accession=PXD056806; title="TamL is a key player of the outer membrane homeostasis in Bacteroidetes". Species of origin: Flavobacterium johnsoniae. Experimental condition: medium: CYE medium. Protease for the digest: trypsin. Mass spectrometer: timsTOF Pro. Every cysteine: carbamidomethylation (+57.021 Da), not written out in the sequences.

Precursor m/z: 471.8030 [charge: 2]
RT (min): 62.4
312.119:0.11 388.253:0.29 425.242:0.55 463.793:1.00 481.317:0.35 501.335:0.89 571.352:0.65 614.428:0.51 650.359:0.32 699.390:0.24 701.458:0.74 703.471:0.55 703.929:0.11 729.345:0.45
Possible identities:
1. QLSLLLAGK (prob. 99%)
PTMs: none
Theoretical neutral mass: 941.5910 Da
Error: +0.5 ppm
Bonds covered: 4 of 8
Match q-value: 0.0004
Marked peaks:
312.119:0.11 [n/a] 388.253:0.29 [y4] 425.242:0.55 [b4-NH3] 463.793:1.00 [n/a] 481.317:0.35 [n/a] 501.335:0.89 [y5] 571.352:0.65 [n/a] 614.428:0.51 [y6] 650.359:0.32 [n/a] 699.390:0.24 [n/a] 701.458:0.74 [y7] 703.471:0.55 [n/a] 703.929:0.11 [n/a] 729.345:0.45 [n/a]